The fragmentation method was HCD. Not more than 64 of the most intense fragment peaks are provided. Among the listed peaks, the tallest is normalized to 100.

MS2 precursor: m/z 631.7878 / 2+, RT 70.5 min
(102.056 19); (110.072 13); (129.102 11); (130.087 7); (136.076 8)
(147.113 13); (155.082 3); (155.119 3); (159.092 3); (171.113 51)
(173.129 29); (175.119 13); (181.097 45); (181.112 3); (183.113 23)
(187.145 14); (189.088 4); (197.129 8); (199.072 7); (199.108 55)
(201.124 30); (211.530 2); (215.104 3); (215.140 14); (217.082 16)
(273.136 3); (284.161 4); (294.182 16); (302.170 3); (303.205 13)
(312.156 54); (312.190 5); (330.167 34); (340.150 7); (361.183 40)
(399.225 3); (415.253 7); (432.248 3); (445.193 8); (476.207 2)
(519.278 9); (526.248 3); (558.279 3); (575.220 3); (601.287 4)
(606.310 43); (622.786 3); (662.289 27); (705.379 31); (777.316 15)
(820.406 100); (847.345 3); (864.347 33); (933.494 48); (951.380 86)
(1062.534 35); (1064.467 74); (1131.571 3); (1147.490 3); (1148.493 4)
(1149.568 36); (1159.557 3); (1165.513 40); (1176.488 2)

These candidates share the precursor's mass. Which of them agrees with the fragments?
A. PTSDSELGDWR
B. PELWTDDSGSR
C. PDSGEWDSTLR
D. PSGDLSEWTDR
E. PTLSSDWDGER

Chosen: E (PTLSSDWDGER).

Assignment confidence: 0.99
Interpreted peaks:
102.06,imm. E
159.09,imm. W
171.11,a2
173.13,internal LS-28
175.12,y1
181.10,b2-18
183.11,internal LS-18
187.15,internal TL-28
197.13,internal TL-18
199.11,b2
201.12,internal LS
215.14,internal TL
284.16,internal TLS-18
294.18,b3-18
302.17,internal TLS
312.19,b3
361.18,y3
399.23,b4
476.21,y4
601.29,b6
622.79,parent-18^2
662.29,y5
777.32,y6
864.35,y7
951.38,y8
1064.47,y9
1147.49,y10-18
1148.49,y10-17
1165.51,y10